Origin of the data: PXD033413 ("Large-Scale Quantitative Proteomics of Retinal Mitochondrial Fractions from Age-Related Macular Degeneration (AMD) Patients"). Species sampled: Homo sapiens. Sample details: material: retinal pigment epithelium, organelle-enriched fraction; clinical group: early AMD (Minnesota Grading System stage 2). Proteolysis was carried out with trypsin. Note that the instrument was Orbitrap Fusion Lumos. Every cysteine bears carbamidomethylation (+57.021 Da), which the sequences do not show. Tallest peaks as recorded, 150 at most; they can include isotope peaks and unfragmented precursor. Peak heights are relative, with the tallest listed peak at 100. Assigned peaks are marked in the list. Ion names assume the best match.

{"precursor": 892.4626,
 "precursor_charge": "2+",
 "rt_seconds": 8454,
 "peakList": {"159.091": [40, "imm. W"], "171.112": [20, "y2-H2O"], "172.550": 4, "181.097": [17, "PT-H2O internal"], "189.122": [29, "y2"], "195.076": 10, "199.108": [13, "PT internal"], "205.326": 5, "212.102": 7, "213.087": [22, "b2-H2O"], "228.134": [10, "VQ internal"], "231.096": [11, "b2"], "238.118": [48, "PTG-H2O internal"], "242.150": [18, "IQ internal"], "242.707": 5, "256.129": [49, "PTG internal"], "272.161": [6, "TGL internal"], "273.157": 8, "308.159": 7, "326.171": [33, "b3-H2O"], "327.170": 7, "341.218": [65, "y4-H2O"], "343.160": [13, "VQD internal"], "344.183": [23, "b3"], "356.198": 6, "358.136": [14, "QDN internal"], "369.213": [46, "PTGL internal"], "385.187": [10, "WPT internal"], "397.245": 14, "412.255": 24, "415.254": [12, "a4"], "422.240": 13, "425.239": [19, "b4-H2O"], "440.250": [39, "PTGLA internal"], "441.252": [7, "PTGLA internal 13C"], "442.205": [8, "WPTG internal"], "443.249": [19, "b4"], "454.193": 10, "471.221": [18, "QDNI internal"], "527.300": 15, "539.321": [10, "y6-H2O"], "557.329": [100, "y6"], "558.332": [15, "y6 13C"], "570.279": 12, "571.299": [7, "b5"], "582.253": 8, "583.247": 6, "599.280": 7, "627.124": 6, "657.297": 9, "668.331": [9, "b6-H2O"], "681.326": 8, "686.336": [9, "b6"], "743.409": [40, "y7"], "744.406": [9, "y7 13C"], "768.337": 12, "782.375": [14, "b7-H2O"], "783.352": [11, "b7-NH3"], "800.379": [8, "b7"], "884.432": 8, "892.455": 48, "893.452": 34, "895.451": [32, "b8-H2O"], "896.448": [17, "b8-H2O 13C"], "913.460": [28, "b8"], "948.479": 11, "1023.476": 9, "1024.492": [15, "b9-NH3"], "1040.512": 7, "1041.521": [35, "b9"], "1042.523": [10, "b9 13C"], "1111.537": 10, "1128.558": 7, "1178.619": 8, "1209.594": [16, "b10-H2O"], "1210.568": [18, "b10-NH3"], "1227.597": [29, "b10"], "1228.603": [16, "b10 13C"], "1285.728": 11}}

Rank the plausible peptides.
ETLVQDNIQWPTGLAV - 99%

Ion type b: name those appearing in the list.
b2, b3, b4, b5, b6, b7, b8, b9 and b10.

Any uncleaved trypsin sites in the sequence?
Zero.

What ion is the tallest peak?
What appears at m/z 557.329 is y6, namely the last 6 residues (PTGLAV), charge 1+.